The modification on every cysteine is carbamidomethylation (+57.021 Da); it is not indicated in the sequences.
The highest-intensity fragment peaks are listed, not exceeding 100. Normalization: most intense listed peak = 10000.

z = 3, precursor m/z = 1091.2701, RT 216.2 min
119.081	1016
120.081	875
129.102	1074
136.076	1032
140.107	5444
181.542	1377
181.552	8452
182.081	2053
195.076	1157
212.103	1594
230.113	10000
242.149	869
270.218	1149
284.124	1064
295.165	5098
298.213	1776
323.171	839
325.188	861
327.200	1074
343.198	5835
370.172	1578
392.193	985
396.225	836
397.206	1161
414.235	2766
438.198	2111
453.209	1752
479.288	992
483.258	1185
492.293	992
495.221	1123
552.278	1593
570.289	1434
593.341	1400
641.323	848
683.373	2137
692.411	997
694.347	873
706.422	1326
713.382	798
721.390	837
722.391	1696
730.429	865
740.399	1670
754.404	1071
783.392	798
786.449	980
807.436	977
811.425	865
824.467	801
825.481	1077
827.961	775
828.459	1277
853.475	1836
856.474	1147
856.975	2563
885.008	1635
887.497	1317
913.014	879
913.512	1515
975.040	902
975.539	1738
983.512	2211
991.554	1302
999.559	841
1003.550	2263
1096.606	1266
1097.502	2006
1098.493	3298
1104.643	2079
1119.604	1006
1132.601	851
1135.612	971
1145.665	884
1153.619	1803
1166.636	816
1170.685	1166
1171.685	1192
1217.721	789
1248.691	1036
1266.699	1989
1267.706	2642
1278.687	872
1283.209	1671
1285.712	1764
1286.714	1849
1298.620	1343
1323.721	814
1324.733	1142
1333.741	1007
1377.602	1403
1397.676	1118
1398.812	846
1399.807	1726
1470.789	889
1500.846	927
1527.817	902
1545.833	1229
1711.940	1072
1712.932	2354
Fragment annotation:
- y1+ +Y, 182.081
- y2+ +L, 295.165
- y3+ +K(prop), 479.288
- y6+ +GHL, 786.449
- y7+ +T, 887.497
- y9+ +K(prop)V, 1170.685
- y10+ +D, 1285.712
- y11+ +I, 1398.812
- y17++, 975.040
- y18++ +G, 1003.550
- b2+ +TQ, 230.113
- b3+ +I, 343.198
- b4+ +A, 414.235
- b8+, 783.392
- b10+ +TV, 983.512
- b11+ +L, 1096.606
- b12+ +G, 1153.619
- b13+ +I, 1266.699
- b14+ +G, 1323.721
- y10-H2O+, 1267.706
- b2-H2O+, 212.103
- b3-H2O+, 325.188
- b4-H2O+, 396.225
- b4-NH3+, 397.206
- b12-H2O+, 1135.612
- b13-H2O+, 1248.691
- int. PAD, 284.124
- int. PGPA, 323.171
- int. PGSQ, 370.172
- int. PGPAD, 438.198
- int. GHLK(prop), 492.293
- int. PGSQTV, 570.289
- Y immonium, 136.076
- y17++ isotope, 975.539
- y9+ isotope, 1171.685
- y10+ isotope, 1286.714
- b14+ isotope, 1324.733
Putative IDs:
1) TQIAPGSQTVLGIGPGPADLIDK(prop)VTGHLK(prop)LY | fairly confident
Mods: propionylation on K23 and propionylation on K29
Molecular formula: C149H243N37O45
Bonds covered: 17 of 30
Organism: Homo sapiens
Residues whose order the peaks leave open: T1-Q2, P5-Q8, T9-V10, P15-L20, K23-V24, G26-L28

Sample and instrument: The study's record names Escherichia coli and Homo sapiens. Sample details: strain: A549; material: cells; treatment: no fixation; dose: 1 mM labeling reagent; time: 30 min labeling; medium: Ham's F-12K with 10% FBS. Digestion protease: trypsin. MS/MS on Orbitrap Eclipse, fragmentation by HCD.